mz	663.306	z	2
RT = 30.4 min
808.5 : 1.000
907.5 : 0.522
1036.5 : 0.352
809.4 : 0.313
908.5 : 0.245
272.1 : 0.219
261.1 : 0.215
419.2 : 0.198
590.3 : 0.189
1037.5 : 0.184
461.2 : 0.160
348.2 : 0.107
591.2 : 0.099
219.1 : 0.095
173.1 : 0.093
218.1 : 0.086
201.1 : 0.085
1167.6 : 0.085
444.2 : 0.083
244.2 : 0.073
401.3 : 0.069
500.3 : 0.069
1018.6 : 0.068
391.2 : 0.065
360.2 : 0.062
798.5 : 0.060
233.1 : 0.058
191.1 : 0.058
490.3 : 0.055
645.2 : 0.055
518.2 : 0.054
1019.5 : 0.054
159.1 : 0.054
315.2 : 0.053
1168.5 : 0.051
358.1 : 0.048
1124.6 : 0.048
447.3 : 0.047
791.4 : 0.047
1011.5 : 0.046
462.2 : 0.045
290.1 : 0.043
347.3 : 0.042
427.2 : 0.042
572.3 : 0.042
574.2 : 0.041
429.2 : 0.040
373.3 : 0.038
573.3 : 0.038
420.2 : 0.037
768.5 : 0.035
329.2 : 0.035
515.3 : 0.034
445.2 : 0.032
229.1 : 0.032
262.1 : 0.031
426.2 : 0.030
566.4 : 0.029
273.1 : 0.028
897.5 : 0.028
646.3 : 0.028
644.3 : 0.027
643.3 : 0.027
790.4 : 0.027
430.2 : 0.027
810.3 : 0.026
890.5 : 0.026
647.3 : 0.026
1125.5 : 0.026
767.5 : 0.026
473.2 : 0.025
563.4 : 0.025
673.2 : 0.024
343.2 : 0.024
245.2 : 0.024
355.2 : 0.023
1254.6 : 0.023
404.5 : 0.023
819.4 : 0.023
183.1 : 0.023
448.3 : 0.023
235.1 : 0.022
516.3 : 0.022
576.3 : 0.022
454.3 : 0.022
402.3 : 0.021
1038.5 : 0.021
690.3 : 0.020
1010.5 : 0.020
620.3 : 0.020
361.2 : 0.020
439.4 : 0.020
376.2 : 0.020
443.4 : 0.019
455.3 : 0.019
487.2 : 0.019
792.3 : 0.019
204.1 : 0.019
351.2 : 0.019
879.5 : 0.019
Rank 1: ASMEVFAENEAK [99%]
Mods: none; Backbone bonds with an ion: 9 of 11; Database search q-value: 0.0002; Precursor neutral mass: 1324.597 Da; Order not shown by the fragments: F6-A7, A11-K12
Identified fragments: 159.1 (b_2), 201.1 (y_2-NH3), 218.1 (y_2), 272.1 (b_3-H2O), 290.1 (b_3), 329.2 (y_3-H2O), 347.3 (y_3), 391.2 (a_4), 401.3 (b_4-H2O), 402.3 (b_4-H2O M+1), 419.2 (b_4), 420.2 (b_4 M+1), 444.2 (y_4-NH3), 445.2 (y_4-NH3 M+1), 461.2 (y_4), 462.2 (y_4 M+1), 490.3 (a_5), 500.3 (b_5-H2O), 518.2 (b_5), 572.3 (y_5-H2O), 590.3 (y_5), 643.3 (y_6-H2O), 644.3 (y_6-NH3), 790.4 (y_7-H2O), 791.4 (y_7-NH3), 792.3 (y_7-NH3 M+1), 808.5 (y_7), 809.4 (y_7 M+1), 890.5 (y_8-NH3), 907.5 (y_8), 908.5 (y_8 M+1), 1018.6 (y_9-H2O), 1036.5 (y_9), 1037.5 (y_9 M+1), 1167.6 (y_10), 1168.5 (y_10 M+1), 1254.6 (y_11)

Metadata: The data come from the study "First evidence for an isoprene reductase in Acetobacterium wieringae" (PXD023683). Conditions of this sample: organism: enrichment culture (Acetobacterium wieringae and Comamonas sp.); material: cells; medium: H2/bicarbonate minimal medium; treatment: no isoprene; time: 10 days. The proteins had been digested by trypsin. Spectra from Orbitrap Fusion Lumos, fragmentation method HCD. Low-resolution MS/MS; allow 0.5 m/z on fragment masses.